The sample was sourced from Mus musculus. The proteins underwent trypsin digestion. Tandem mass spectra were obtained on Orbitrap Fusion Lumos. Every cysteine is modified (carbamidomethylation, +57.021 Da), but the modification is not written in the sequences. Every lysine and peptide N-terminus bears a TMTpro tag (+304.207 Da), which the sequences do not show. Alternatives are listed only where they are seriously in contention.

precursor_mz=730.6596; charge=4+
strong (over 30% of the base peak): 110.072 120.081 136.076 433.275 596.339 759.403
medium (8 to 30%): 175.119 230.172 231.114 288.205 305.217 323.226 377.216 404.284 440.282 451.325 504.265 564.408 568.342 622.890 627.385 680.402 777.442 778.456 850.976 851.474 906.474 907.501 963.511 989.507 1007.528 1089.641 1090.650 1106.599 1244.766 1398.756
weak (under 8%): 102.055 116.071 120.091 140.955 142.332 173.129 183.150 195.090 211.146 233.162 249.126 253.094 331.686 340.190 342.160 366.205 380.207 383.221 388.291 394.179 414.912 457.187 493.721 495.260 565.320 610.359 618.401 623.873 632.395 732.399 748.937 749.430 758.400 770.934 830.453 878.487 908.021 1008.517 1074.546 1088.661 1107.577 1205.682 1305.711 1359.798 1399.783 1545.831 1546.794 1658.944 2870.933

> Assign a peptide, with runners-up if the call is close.
QYYFTVLFGHDGQKPLELR (near certain, 99%)

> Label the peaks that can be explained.
immonium E 102.06
immonium H 110.07
immonium F 120.08
immonium Y 136.08
y1 175.12
int PL-CO 183.15
int GH 195.09
int PL 211.15
int FT-H2O 231.11
int FT 249.13
int HD 253.09
y2 288.21
cleaved tag 305.22
int PLE 340.19
int FGH 342.16
b1 433.28
int FGHD 457.19
a2 568.34
b2 596.34
y5-NH3 610.36
y8^2 622.89
y5 627.39
y9^2 680.40
y10^2 748.94
b3 759.40
y11^2 777.44
y12^2 850.98
y12^2+i 851.47
b4 906.47
b5-H2O 989.51
b5 1007.53
b6 1106.60
y8 1244.77
y9 1359.80

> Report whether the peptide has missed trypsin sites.
No.